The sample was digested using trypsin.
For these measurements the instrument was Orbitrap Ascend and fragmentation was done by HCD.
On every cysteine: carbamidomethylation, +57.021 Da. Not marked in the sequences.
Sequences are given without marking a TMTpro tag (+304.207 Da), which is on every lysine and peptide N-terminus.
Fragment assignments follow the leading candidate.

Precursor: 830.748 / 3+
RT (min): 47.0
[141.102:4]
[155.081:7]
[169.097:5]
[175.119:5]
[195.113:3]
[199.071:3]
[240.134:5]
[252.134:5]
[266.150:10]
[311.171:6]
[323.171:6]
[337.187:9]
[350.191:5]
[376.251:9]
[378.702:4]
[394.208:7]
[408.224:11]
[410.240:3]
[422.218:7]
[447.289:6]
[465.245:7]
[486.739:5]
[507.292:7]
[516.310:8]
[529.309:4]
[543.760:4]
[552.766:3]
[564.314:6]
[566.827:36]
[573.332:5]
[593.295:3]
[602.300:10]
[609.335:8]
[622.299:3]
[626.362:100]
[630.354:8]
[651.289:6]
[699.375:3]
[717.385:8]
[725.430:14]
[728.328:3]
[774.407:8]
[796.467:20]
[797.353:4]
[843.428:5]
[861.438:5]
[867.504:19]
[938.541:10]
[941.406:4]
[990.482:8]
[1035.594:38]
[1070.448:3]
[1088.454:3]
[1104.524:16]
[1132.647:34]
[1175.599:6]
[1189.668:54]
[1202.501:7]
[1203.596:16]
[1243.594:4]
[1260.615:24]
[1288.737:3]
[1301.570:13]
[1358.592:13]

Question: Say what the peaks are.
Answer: y1+ (175.119), y5+ (529.309), y6+ (626.362), y7+ (725.430), y8+ (796.467), y9+ (867.504), y10+ (938.541), y11+ (1035.594), y12+ (1132.647), y12++ (566.827), y13+ (1189.668), y14+ (1288.737), b1+ (376.251), b2+ (447.289), b5+ (728.328), b9+ (1088.454), b10+ (1202.501), b11+ (1301.570), b12+ (1358.592), y6-NH3+ (609.335), b3-H3PO4+ (516.310), b4-H3PO4+ (573.332), b5-H3PO4+ (630.354), b6-H3PO4+ (717.385), b6-H2O+ (797.353), b7-H3PO4+ (774.407), b8-H3PO4+ (861.438), b8-H2O+ (941.406), b9-H3PO4+ (990.482), b9-H2O+ (1070.448), b10-H3PO4+ (1104.524), b11-H3PO4+ (1203.596), b12-H3PO4+ (1260.615), int PA-CO (141.102), int GP (155.081), int PA (169.097), int PP (195.113), int PAA (240.134), int GPP (252.134), int PPA (266.150), int PAAA (311.171), int GPPA (323.171), int PPAA (337.187), int PPAAA (408.224), int PAAAV (410.240), int PPAAAV (507.292)

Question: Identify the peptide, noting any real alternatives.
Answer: AAS[+79.9663]GGSGSENVGPPAAAVPGPLSR, 99%